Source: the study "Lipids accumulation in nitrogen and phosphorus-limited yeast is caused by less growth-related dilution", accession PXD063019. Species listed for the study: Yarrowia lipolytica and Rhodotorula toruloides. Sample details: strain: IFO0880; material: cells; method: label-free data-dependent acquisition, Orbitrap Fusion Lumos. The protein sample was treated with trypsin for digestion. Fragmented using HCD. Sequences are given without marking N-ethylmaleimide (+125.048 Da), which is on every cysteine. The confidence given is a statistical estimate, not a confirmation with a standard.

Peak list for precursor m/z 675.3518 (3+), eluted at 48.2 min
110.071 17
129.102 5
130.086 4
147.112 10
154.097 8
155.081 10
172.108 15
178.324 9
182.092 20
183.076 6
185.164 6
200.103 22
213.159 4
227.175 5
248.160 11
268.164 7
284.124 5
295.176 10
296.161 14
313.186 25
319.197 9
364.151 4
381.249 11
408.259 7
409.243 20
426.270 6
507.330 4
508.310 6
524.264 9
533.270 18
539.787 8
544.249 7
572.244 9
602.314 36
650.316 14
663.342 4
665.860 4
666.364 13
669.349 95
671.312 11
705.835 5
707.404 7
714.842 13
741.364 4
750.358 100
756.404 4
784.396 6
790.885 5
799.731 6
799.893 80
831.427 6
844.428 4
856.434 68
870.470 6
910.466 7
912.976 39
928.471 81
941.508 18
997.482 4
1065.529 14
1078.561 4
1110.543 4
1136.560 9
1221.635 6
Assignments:
mz,ion
147.112,y1
248.160,y2
319.197,y3
602.314,y6
928.471,y9
1065.529,y10
533.270,y10++
1136.560,y11
650.316,y12++
714.842,y13++
750.358,y14++
799.893,y15++
856.434,y16++
912.976,y17++
200.103,b2
313.186,b3
426.270,b4
129.102,y1-H2O
130.086,y1-NH3
910.466,y9-H2O
524.264,y10-H2O++
705.835,y13-H2O++
790.885,y15-H2O++
182.092,b2-H2O
183.076,b2-NH3
295.176,b3-H2O
296.161,b3-NH3
408.259,b4-H2O
409.243,b4-NH3
507.330,b5-H2O
508.310,b5-NH3
707.404,b7-H2O
870.470,b8-H2O
941.508,b9-H2O
1078.561,b10-H2O
539.787,b10-H2O++
844.428,b16-H2O++
172.108,a2
669.349,prec-H2O+++
155.081,internal PG
185.164,internal LV-CO
213.159,internal LV
227.175,internal IL
284.124,internal PGE
364.151,internal AEY
110.071,imm(H)
Best match: QAILVAEYAHPTQPGEATK 0.99
Elemental formula: C90H142N24O29 | Mass error: -1.9 ppm | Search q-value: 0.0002 | Species: Rhodotorula toruloides | Order taken from the database: Q1-A2, P11-Q13, P14-E16